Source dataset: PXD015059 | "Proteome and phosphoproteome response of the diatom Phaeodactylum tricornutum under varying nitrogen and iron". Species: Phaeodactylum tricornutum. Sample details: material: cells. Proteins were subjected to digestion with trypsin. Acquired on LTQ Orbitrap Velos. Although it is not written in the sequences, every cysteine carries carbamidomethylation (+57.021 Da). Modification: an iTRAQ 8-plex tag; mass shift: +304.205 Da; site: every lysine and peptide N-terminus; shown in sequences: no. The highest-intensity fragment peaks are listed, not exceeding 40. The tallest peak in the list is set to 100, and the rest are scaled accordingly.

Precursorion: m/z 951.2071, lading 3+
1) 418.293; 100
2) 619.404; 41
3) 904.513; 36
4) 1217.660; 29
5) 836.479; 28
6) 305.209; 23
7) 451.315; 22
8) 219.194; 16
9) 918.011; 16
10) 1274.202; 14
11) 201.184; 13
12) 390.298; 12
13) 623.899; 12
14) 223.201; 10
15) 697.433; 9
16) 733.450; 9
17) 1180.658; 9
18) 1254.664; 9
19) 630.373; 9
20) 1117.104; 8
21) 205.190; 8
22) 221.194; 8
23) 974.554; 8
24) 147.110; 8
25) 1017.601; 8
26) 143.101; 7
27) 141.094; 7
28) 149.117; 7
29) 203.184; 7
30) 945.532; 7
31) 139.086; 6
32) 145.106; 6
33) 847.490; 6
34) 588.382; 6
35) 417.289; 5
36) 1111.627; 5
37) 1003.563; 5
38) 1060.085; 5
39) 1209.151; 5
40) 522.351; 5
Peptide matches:
1. IPDKLAFYDYIGNNPAK - near certain, 99%
Backbone bonds with an ion: 13 of 16
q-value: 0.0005
Protein: Photosystem II CP47 reaction center protein (psbB, A0A6B9XNA4)
Position in protein: 305-321
Neutral mass: 2850.599 Da
Peak annotations:
451.315  y1
522.351  y2
619.404  y3
733.450  y4
847.490  y5
904.513  y6
1017.601  y7
1180.658  y8
1111.627  y14^2
1217.660  y16^2
418.293  b1
630.373  b3
588.382  b5^2
623.899  b6^2
697.433  b7^2
836.479  b9^2
918.011  b10^2
974.554  b11^2
1060.085  b13^2
1117.104  b14^2
1209.151  y16-17^2
390.298  a1
945.532  precursor-17^3
305.209  tag ion